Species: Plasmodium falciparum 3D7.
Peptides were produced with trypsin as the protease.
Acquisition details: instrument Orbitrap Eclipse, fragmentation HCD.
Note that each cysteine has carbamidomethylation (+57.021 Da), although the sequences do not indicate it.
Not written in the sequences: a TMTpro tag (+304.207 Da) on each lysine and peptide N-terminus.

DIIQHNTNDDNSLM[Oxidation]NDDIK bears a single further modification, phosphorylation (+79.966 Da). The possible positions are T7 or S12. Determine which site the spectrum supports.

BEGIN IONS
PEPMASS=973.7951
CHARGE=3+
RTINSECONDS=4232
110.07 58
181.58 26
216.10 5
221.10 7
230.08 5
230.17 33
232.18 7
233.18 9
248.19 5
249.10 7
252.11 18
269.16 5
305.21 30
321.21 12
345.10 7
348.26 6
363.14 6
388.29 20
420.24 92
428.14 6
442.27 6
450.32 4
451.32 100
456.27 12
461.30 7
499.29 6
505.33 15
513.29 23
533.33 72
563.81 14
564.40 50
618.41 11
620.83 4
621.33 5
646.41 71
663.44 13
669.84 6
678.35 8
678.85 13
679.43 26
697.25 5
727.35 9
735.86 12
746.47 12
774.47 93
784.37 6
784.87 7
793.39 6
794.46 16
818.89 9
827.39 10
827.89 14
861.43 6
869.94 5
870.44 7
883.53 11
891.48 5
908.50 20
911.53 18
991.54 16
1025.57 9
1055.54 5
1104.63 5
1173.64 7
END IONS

Placement on S12 fits b7++ at 563.81, b9++ at 678.35 and b10++ at 735.86; placement on T7 does not. The modified site is S12, giving DIIQHNTNDDNS[Phospho]LM[Oxidation]NDDIK.

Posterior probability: 0.99
Peak labels:
m/z 110.07: H immonium
m/z 216.10: int(NT)
m/z 230.08: int(ND)
m/z 252.11: int(HN)
m/z 305.21: whole tag
m/z 345.10: int(NDD)
m/z 420.24: b1
m/z 451.32: y1
m/z 456.27: b5++
m/z 505.33: a2
m/z 513.29: b6++
m/z 533.33: b2
m/z 563.81: b7++
m/z 564.40: y2
m/z 618.41: a3
m/z 620.83: b8++
m/z 621.33: b8++ iso1
m/z 646.41: b3
m/z 669.84: b9-NH3++
m/z 678.35: b9++
m/z 678.85: b9++ iso1
m/z 679.43: y3
m/z 727.35: b10-NH3++
m/z 735.86: b10++
m/z 746.47: a4
m/z 774.47: b4
m/z 784.37: b11-NH3++
m/z 784.87: b11-NH3++ iso1
m/z 794.46: y4
m/z 827.39: b12-H3PO4++
m/z 827.89: b12-H3PO4++ iso1
m/z 883.53: a5
m/z 891.48: y5-NH3
m/z 908.50: y5
m/z 911.53: b5
m/z 991.54: y6-CH4SO
m/z 1025.57: b6
m/z 1055.54: y6
m/z 1104.63: y7-CH4SO